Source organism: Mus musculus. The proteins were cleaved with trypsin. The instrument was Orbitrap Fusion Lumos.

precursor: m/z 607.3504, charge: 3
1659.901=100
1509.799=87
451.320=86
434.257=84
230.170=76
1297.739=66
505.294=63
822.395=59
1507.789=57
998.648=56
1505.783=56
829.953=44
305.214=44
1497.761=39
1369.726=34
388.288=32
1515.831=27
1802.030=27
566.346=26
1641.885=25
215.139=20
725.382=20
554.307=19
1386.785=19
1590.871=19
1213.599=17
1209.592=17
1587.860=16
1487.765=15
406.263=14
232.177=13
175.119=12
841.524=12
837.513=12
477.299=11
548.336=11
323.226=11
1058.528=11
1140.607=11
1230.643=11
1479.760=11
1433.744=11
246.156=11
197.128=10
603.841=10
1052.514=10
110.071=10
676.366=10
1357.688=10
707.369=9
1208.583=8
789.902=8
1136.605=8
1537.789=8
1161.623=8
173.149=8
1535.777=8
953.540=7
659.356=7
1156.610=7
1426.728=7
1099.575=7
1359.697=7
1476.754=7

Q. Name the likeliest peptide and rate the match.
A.
- [+304.2071]-EAW[+15.9949]DK[+304.2071]DK[+304.2071] (prob. 90%)

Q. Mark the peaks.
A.
- y1, 451.32
- y2, 566.35
- y3, 998.65
- y6, 1386.79
- b1, 434.26
- b2, 505.29
- b3, 707.37
- b4, 822.40
- b6, 1369.73
- y2-H2O, 548.34
- y5-H2O, 1297.74
- b6-H2O^2, 676.37
- a1, 406.26
- a2, 477.30
- tag ion, 305.21

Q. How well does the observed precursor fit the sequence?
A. The m/z calculates to 607.3505, so the error is -0.2 ppm.

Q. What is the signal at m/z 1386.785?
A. m/z 1386.785: y6, the last 6 residues (AWDKDK), charge 1+.